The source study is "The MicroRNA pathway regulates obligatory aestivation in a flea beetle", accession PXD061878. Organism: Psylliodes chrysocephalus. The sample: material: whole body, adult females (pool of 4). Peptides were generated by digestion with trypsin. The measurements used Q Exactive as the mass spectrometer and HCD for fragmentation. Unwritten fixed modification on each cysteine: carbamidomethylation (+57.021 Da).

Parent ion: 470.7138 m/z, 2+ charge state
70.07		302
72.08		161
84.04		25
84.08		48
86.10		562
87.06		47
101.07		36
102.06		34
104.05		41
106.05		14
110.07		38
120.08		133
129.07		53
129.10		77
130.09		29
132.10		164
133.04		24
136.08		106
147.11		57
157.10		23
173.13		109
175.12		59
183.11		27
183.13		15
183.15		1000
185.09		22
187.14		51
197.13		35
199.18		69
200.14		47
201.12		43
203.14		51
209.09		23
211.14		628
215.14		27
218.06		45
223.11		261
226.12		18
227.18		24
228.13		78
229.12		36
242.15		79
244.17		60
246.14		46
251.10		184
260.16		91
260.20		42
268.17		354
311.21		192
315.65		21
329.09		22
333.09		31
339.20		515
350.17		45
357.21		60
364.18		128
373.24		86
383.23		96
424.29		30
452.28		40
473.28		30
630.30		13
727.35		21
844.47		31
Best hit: SYVQGCNL, 95%
Mods: only the fixed ones
Molecular formula: C39H61N11O14S
Calculated monoisotopic mass: 939.4120 Da
Backbone bonds with an ion: 4 of 7
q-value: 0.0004
Source protein: lysozyme (PSYICH_LOCUS2571, A0A9P0CCG6)
Position in protein: 336-343
Precursor neutral mass: 939.413 Da
Peak labels:
- 86.10: Imm-L/I
- 223.11: a2
- 251.10: b2
- 132.10: y1
- 72.08: Imm-V
- 136.08: Imm-Y
- 228.13: y2-H2O
- 87.06: Imm-N
- 246.14: y2
- 350.17: b3
- 101.07: Imm-Q
- 229.12: y2-NH3
- 84.04: Imm-Q-NH3
- 133.04: Imm-C(cam)